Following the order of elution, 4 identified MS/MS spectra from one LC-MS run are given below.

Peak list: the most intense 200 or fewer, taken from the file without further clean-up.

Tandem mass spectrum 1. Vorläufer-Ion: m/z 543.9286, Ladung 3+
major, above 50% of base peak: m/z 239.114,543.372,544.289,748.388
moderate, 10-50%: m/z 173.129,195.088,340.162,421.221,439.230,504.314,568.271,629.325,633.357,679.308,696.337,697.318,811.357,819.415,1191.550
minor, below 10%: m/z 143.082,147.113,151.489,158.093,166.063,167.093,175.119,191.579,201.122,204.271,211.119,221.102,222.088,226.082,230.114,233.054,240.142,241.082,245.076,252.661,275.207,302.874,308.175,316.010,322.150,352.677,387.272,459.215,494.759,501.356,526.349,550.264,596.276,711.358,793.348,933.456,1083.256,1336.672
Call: THTVEENADETQKK
Assignment confidence: very high
Could also be: none in contention
Peak labels:
147.113: y1 +K
275.207: y2 +K
504.314: y4 +TQ
252.661: y4^2
633.357: y5 +E
748.388: y6 +D
819.415: y7 +A
933.456: y8 +N
1191.550: y10 +EE
596.276: y10^2
696.337: y12^2 +TV
239.114: b2 +TH
340.162: b3 +T
439.230: b4 +V
568.271: b5 +E
697.318: b6 +E
811.357: b7 +N
308.175: y5-18^2
221.102: b2-18
322.150: b3-18
421.221: b4-18
550.264: b5-18
679.308: b6-18
793.348: b7-18
211.119: a2
173.129: TV-28 internal
201.122: TV internal
230.114: TQ internal
245.076: DE internal

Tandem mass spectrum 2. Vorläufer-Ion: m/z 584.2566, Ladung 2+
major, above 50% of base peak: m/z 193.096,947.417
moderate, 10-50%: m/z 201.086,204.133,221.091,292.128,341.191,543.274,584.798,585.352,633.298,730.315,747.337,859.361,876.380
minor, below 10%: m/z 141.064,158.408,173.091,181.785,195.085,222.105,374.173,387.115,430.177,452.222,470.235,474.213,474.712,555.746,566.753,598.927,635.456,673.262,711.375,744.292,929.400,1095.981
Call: GYAENYEHGK
Assignment confidence: very high
Could also be: none in contention
Peak labels:
204.133: y2 +GK
341.191: y3 +H
470.235: y4 +E
633.298: y5 +Y
747.337: y6 +N
374.173: y6^2
876.380: y7 +E
947.417: y8 +A
474.213: y8^2
555.746: y9^2 +Y
221.091: b2 +GY
292.128: b3 +A
452.222: y4-18
730.315: y6-17
859.361: y7-17
430.177: y7-17^2
929.400: y8-18
193.096: a2
173.091: AE-28 internal
201.086: AE internal

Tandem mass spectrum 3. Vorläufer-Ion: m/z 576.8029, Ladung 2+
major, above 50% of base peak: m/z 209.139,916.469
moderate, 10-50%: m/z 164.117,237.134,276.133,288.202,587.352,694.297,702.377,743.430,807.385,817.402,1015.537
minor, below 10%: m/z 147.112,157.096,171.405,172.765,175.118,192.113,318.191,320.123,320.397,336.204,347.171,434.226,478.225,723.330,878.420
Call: HVVDDGLELR
Assignment confidence: very high
Could also be: none in contention
Peak labels:
175.118: y1 +R
288.202: y2 +L
587.352: y5 +GLE
702.377: y6 +D
817.402: y7 +D
916.469: y8 +V
1015.537: y9 +V
237.134: b2 +HV
336.204: b3 +V
318.191: b3-18
209.139: a2

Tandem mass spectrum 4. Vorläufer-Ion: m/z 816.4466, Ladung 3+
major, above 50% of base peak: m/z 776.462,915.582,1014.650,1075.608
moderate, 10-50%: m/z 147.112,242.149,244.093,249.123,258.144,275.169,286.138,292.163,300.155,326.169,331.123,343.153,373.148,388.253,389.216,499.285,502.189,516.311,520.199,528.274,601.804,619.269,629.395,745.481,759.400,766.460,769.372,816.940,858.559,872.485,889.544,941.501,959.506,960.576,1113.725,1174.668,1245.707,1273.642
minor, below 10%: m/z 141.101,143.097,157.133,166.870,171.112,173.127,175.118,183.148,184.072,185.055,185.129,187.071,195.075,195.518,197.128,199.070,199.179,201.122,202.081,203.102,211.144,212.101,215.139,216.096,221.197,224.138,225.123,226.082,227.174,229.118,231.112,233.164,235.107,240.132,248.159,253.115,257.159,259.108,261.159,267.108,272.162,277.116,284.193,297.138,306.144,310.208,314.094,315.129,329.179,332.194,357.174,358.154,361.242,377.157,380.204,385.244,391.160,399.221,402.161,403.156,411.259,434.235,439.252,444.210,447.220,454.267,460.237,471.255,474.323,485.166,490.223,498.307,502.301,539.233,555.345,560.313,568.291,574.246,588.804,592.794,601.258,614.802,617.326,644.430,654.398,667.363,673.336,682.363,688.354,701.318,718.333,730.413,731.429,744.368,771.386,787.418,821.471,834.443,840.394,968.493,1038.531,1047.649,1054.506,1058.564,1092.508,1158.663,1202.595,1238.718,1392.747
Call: AAYKPLDISNEAVDAIFLQLQK
Assignment confidence: very high
Could also be: none in contention
Peak labels:
147.112: y1 +K
275.169: y2 +Q
388.253: y3 +L
516.311: y4 +Q
629.395: y5 +L
776.462: y6 +F
889.544: y7 +I
960.576: y8 +A
1075.608: y9 +D
1174.668: y10 +V
1245.707: y11 +A
306.144: b3 +AAY
434.235: b4 +K
759.400: b7 +PLD
380.204: b7^2
872.485: b8 +I
959.506: b9 +S
1202.595: b11 +NE
601.804: b11^2
1273.642: b12 +A
744.368: b14^2 +VD
257.159: y2-18
258.144: y2-17
499.285: y4-17
941.501: b9-18
471.255: b9-18^2
528.274: b10-18^2
592.794: b11-18^2
157.133: AI-28 internal
171.112: AV internal
173.127: IS-28 internal
183.148: PL-28 internal
184.072: SN-18 internal
185.129: AI internal
187.071: DA internal
201.122: IS internal
202.081: SN internal
211.144: PL internal
216.096: NE-28 internal
226.082: NE-18 internal
229.118: LD internal
233.164: IF-28 internal
235.107: AY internal
242.149: LQ internal
244.093: NE internal
261.159: IF internal
286.138: AVD internal
292.163: YK internal
300.155: EAV internal
315.129: NEA internal
326.169: PLD internal
331.123: SNE internal
332.194: AIF internal
357.174: AVDA internal
389.216: YKP internal
399.221: VDAI internal
402.161: SNEA internal
439.252: PLDI internal
447.220: DAIF internal
454.267: KPLD internal
502.301: YKPL internal

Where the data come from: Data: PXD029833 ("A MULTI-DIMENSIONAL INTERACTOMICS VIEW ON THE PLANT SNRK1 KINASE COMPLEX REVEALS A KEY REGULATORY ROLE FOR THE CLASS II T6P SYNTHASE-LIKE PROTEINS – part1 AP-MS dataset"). Sampled organism(s): Arabidopsis thaliana. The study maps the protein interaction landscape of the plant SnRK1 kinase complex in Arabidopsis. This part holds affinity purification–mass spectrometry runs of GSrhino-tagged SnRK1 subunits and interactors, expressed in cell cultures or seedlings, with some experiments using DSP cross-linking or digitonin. Digestion protease: trypsin.